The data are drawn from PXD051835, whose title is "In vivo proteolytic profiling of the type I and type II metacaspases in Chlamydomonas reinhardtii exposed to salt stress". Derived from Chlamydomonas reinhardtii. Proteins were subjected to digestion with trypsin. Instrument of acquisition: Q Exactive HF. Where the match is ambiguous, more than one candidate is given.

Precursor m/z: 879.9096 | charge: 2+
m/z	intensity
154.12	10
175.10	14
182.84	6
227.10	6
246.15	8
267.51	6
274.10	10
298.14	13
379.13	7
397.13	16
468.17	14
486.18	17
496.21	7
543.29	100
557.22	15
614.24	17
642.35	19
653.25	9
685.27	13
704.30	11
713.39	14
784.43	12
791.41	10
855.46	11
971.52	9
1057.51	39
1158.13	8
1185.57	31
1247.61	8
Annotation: 246.15 y2, 543.29 y5, 642.35 y6, 713.39 y7, 784.43 y8, 855.46 y9, 1057.51 y11, 486.18 b5-NH3, 557.22 b6-NH3, 614.24 b7-NH3, 685.27 b8-NH3, 274.10 int ASD, 298.14 int PAE
Peptide call: QESSAAGASDAAAVPAEAR
Certainty: probable, 90%
Elemental formula: C70H115N23O30
Calculated monoisotopic mass: 1757.8180 Da
Mass error: -7.6 ppm
Explained intensity: 63%
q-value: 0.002
Protein match: Uncharacterized protein (CHLRE_16g682850v5, A0A2K3CUY1)
Protein positions: 714-732
Species: Chlamydomonas reinhardtii
Neutral mass: 1757.805 Da
Residues whose order the peaks leave open: Q1-A8, S9-D10, P15-E17, A18-R19